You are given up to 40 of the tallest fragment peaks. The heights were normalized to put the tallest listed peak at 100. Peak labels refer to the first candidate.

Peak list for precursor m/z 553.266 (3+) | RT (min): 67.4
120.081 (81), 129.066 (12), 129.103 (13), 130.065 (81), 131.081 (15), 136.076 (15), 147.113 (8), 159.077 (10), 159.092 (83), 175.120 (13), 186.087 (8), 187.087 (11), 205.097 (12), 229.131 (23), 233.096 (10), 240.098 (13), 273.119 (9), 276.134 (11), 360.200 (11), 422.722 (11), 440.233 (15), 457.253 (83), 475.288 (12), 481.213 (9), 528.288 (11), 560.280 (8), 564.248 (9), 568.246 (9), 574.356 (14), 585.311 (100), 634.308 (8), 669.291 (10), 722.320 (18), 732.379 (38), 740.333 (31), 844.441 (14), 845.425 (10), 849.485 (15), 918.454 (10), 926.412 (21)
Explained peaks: 175.120: y1 +R; 360.200: y3 +GQ; 457.253: y4 +P; 229.131: y4++; 528.288: y5 +A; 585.311: y6 +G; 732.379: y7 +F; 918.454: y8 +W; 159.077: b2 +SA; 568.246: b6; 669.291: b7 +T; 740.333: b8 +A; 926.412: b9 +W; 440.233: y4-NH3; 722.320: b8-H2O; 131.081: a2; 129.066: int(GA); 186.087: int(GQ); 205.097: int(FG); 276.134: int(FGA); 120.081: F immonium; 159.092: W immonium
Peptide matches:
- SASGHQTAWFGAPGQR, 0.99
Modified residues: none
Monoisotopic mass: 1656.7757 Da
Share of listed intensity explained: 70%
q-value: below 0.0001
Precursor neutral mass: 1656.776 Da
Stretches of unproven order: S1-A2, S3-Q6, G14-Q15

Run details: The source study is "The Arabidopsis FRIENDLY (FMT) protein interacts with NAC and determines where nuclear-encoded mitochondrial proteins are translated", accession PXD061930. Sample origin: Arabidopsis thaliana. Recorded for this sample: material: seedlings; time: 8 days growth, 6 h biotin labelling; medium: liquid medium; extract: streptavidin-purified biotinylated proteins, on-bead trypsin digest. enzyme=trypsin. The data come from Q Exactive Plus.